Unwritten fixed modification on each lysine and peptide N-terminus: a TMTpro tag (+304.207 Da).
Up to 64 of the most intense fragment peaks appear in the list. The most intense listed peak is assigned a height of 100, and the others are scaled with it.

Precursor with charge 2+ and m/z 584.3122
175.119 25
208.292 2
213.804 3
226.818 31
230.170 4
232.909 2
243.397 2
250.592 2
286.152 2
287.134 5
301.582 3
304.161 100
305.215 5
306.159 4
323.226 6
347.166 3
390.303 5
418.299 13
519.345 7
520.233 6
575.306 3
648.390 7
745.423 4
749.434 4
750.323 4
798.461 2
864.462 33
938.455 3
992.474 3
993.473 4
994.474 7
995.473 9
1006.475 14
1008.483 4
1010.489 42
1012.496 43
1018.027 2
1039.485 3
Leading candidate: LTETDQ[+0.9840]R
Estimated probability: 99%
Modifications: deamidation on Q6 | Chemical formula: C42[13C]7H83N11[15N]2O19 | Calculated monoisotopic mass: 1166.6104 Da | Mass error: -0.4 ppm | Share of listed intensity explained: 52% | Order taken from the database: none
Peak assignments: 175.119 y1, 286.152 y2-H2O, 287.134 y2-NH3, 304.161 y2, 305.215 cleaved tag, 390.303 a1, 418.299 b1, 519.345 b2, 520.233 y4, 575.306 precursor-H2O²⁺, 648.390 b3, 749.434 b4, 750.323 y6, 864.462 b5

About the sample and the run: Peptides were generated by digestion with trypsin. Data acquired on Orbitrap Fusion Lumos.